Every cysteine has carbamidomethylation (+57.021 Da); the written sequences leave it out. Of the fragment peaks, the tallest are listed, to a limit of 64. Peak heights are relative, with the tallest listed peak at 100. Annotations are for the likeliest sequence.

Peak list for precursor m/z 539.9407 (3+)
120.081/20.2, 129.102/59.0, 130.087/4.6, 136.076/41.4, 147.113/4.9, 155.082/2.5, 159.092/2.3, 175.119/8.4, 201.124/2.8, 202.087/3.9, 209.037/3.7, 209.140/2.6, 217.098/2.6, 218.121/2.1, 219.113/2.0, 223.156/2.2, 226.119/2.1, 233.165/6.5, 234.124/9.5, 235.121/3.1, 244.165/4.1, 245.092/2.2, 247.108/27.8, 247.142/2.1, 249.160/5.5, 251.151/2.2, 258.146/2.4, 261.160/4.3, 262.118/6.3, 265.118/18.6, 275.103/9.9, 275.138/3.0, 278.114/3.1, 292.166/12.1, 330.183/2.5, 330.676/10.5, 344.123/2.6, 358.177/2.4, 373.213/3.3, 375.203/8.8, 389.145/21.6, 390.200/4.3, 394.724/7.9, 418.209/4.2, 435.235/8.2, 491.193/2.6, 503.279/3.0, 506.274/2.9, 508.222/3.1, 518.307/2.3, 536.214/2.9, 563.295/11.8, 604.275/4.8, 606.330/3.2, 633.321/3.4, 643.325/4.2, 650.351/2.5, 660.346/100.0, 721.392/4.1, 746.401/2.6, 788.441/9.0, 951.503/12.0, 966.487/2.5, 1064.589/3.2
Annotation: 175.119 = y1 +R, 435.235 = y3 +PY, 218.121 = y3²⁺, 506.274 = y4 +A, 563.295 = y5 +G, 660.346 = y6 +P, 330.676 = y6²⁺, 788.441 = y7 +K, 394.724 = y7²⁺, 951.503 = y8 +Y, 1064.589 = y9 +L, 606.330 = y10²⁺ +F, 418.209 = y3-NH3, 643.325 = y6-NH3, 275.103 = b2-H2O, 389.145 = b3-H2O, 536.214 = b4-H2O, 265.118 = a2, 155.082 = PG internal, 226.119 = PGA internal, 233.165 = FL-CO internal, 234.124 = NF-CO internal, 261.160 = FL internal, 262.118 = NF internal, 278.114 = YN internal, 292.166 = YK internal, 375.203 = NFL internal, 120.081 = imm(F), 136.076 = imm(Y)
Suggested sequence: EYNFLYKPGAPYR 99%
Modified residues: none
Formula: C78H108N18O20
Precursor mass error: +1.0 ppm
Explained intensity: 65%
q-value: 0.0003
Probable co-eluting peptide: LPHLGCGYAFINEK, charge 3, m/z 540.27; its peaks: 147.113 = y1, 390.200 = y3, 503.279 = y4, 518.307 = b5, 650.351 = y5, 721.392 = y6

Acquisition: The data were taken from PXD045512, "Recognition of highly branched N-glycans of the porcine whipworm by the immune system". Material from Trichuris suis was analysed. Proteolysis was carried out with trypsin. Which instrument? Q Exactive.